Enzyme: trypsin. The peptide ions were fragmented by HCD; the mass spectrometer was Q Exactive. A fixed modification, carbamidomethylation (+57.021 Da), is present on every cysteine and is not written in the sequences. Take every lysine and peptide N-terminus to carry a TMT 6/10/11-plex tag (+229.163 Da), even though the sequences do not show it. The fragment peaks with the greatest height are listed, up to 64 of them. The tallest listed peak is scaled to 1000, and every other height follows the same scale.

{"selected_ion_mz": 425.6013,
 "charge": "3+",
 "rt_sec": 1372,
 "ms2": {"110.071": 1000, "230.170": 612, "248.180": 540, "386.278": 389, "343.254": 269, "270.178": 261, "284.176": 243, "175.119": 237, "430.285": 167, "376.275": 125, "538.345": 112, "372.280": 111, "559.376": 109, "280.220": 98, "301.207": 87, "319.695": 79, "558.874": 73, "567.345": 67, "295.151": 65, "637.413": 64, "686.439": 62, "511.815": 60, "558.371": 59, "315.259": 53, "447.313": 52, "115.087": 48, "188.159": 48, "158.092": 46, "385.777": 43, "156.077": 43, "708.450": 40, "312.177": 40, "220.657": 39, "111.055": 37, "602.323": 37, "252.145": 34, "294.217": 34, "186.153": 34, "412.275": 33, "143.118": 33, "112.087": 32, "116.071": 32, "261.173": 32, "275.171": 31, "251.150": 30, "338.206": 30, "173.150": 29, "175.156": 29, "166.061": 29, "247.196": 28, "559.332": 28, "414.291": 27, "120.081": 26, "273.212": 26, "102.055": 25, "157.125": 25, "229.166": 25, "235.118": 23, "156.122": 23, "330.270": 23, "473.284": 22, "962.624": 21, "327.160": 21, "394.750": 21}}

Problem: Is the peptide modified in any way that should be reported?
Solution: No modification to report.

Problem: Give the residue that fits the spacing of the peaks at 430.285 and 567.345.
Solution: Gap 137.060: histidine (H), residue mass 137.059.

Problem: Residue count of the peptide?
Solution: 9 residues.

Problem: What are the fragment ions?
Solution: 175.119 -> y1+ +R | 312.177 -> y2+ +H | 538.345 -> y4+ +II | 637.413 -> y5+ +V | 708.450 -> y6+ +A | 343.254 -> b1+ +I | 430.285 -> b2+ +S | 567.345 -> b3+ +H | 284.176 -> b3++ | 319.695 -> b4++ +A | 158.092 -> y1-NH3+ | 295.151 -> y2-NH3+ | 412.275 -> b2-H2O+ | 275.171 -> b3-H2O++ | 315.259 -> a1+ | 251.150 -> IH internal | 110.071 -> immonium H | 112.087 -> immonium R-NH3 | 230.170 -> cleaved tag

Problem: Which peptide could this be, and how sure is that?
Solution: ISHAVIIHR
Certainty: 99%

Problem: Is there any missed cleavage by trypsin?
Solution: No missed sites.

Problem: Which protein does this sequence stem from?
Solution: Complement factor H (LOC100706310, A0A669DZQ2), residues 153 to 161.

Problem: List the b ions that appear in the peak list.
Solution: b1, b2, b3 and b4.